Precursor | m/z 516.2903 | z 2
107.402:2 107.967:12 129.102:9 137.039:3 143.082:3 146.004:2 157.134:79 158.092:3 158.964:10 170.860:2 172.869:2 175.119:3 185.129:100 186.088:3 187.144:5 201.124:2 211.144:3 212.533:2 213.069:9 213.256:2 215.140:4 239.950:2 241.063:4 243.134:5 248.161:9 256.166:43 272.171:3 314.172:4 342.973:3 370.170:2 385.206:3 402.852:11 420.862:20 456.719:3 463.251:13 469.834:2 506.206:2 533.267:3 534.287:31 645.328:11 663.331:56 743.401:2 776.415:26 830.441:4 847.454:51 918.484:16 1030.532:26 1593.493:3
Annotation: 248.16 = y2+, 463.25 = y4+, 534.29 = y5+, 663.33 = y6+, 776.42 = y7+, 847.45 = y8+, 918.48 = y9+, 185.13 = b2+, 256.17 = b3+, 129.10 = y1-H2O+, 645.33 = y6-H2O+, 157.13 = a2+, 143.08 = internal AA, 215.14 = internal LE-CO, 243.13 = internal LE, 314.17 = internal ALE, 385.21 = internal AALE
Call: LAALEASQTK (near certain, 99%)
Chemical formula: C44H78N12O16
Mass error: +0.2 ppm
Intensity explained: 75%
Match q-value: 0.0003
Precursor neutral mass: 1030.566 Da

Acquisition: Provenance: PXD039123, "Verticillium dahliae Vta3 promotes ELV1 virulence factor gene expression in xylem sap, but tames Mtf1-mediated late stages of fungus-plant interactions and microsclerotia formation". Sample organism: Verticillium dahliae JR2. Conditions of this sample: strain: JR2; material: mycelium; medium: potato dextrose medium; time: 5 days growth; extract: GFP-Trap pull-down eluate. Protease used: trypsin. Instrument used: Q Exactive HF. Note that fragments of known charge are reported as if singly charged.